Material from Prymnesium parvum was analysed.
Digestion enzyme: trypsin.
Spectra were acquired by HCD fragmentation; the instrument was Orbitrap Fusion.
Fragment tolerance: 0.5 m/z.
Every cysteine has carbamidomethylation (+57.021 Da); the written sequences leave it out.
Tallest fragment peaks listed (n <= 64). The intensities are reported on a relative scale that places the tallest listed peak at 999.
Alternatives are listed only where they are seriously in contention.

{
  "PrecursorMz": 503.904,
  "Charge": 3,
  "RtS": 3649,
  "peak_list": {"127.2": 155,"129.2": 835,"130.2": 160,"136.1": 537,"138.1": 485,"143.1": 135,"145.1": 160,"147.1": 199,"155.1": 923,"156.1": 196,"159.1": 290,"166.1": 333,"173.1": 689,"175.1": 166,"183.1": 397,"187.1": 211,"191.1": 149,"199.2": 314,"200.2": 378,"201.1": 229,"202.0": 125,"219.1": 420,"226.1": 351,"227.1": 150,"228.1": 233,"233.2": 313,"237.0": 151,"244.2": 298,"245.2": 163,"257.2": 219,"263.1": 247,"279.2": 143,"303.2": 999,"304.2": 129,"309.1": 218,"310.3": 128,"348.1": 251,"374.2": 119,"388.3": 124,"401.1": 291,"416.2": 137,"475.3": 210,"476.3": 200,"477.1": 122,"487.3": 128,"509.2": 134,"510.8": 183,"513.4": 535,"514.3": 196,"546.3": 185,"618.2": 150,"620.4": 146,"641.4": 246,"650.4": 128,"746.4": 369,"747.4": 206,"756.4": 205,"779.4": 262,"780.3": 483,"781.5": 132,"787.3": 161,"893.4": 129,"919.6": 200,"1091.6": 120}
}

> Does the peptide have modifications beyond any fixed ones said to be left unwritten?
Yes (oxidation on M4).

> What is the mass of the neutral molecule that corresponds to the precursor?
The neutral mass is 1508.690 Da, from (m/z − 1.00728) × 3.

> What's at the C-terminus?
It is phenylalanine (F).

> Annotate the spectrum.
166.1,y1
303.2,y2
416.2,y3
513.4,y4
257.2,y4^2+
641.4,y5
756.4,y6
919.6,y7
510.8,y8^2+
1091.6,y9
546.3,y9^2+
183.1,b2-H2O
401.1,b4-H2O
173.1,a2
244.2,a3
136.1,imm(Y)
514.3,y4 M+1

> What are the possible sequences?
EAAM[Oxidation]ATYDKPIHF
Confidence: 0.99
Next best: n/a

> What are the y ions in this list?
y1, y2, y3, y4, y5, y6, y7, y8 and y9.

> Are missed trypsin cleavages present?
No.

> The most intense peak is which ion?
Ion y2 is the peak at m/z 303.2: the last 2 residues (HF), charge 1+.